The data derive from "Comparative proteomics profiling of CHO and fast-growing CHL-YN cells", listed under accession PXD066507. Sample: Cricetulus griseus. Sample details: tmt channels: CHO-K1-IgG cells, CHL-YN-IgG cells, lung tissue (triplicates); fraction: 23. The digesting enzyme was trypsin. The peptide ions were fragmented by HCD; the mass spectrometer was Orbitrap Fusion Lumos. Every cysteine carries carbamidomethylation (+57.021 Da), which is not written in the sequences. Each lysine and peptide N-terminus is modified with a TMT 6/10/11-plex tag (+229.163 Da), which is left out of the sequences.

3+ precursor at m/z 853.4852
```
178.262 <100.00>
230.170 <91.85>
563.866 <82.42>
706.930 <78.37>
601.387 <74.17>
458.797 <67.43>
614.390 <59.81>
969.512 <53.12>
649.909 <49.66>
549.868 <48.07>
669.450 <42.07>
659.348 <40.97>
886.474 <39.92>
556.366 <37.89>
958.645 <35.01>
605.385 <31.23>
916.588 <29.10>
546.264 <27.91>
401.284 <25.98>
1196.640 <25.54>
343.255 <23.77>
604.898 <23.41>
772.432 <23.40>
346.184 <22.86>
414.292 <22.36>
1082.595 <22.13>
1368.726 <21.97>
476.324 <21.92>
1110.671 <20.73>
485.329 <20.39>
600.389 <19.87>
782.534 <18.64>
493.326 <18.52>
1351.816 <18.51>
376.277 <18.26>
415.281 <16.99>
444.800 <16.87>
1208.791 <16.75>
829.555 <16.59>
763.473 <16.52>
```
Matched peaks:
y3+ +NGR 346.184
y5+ +AE 546.264
y6+ +L 659.348
y7+ +L 772.432
y8+ +N 886.474
b3+ +EKL 829.555
b3++ 415.281
b4+ +S 916.588
b4++ 458.797
b6++ +PL 563.866
b7++ +T 614.390
b8++ +A 649.909
b9++ +N 706.930
b10++ +L 763.473
y9-CH4SO+ 969.512
y10-CH4SO+ 1082.595
y11-CH4SO+ 1196.640
y13-CH4SO+ 1368.726
b7-H2O++ 605.385
whole tag 230.170
Possible sequences:
- EKLSPLTANLM[Oxidation]NLLAENGR	99%
Modified residues: oxidation on M11 | Precursor error: +1.3 ppm | Matched intensity: 57% | Backbone bonds with an ion: 12 of 18 | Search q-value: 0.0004 | Residues whose order the peaks leave open: E1-L3, P5-L6, A15-E16, N17-R19
Likely also present: LAAAILGGVDQIHIKPGAK (3+), giving y1+ 376.277, b2+ 414.292, b3+ 485.329, b4+ 556.366, y4+ 601.387, b5+ 669.450, b6+ 782.534, y5+ 958.645, b10+ 1110.671, y7+ 1208.791, b12+ 1351.816